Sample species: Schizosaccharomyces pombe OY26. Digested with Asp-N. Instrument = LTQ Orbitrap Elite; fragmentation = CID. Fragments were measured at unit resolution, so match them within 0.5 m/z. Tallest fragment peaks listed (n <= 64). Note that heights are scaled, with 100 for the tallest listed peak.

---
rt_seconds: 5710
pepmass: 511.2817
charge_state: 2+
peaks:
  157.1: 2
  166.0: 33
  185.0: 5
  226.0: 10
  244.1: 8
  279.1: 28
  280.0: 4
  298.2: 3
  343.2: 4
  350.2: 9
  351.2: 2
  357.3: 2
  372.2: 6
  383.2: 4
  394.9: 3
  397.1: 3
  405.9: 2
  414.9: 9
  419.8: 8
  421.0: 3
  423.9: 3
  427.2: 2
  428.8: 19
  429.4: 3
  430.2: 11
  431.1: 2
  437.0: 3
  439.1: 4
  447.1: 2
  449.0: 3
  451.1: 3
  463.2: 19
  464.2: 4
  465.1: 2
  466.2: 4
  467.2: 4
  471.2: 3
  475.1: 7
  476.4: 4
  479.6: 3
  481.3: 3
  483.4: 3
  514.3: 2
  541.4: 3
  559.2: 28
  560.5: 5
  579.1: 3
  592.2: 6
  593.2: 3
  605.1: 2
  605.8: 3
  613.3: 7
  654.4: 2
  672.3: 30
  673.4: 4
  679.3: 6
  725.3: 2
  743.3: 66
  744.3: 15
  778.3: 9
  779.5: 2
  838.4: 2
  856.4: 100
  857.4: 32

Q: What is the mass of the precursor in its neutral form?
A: Taking the proton mass 1.00728 off the m/z and then multiplying by 2 gives 1020.549 Da.

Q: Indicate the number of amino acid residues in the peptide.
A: Its length is 9 residues.

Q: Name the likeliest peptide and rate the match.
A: DKVSELALF
P(correct): 0.99

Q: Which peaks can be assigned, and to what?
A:
y1: 166.0
y2: 279.1
y3: 350.2
y4: 463.2
y5: 592.2
y6: 679.3
y7: 778.3
b2: 244.1
b3: 343.2
b4: 430.2
b5: 559.2
b6: 672.3
b7: 743.3
b8: 856.4
b8++: 428.8
b2-H2O: 226.0
b6-H2O: 654.4
b7-H2O: 725.3
b8-H2O: 838.4
y3 M+1: 351.2
b4 M+1: 431.1
y4 M+1: 464.2
y5 M+1: 593.2
b6 M+1: 673.4
b7 M+1: 744.3
y7 M+1: 779.5
b8 M+1: 857.4

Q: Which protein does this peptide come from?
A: Malate dehydrogenase, mitochondrial (MDH1, Q9Y7R8), residues 52 to 60.

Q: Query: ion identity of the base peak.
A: The annotation at m/z 856.4 is b8, which stands for the first 8 residues (DKVSELAL), charge 1+.

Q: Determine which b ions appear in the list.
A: b2, b3, b4, b5, b6, b7 and b8.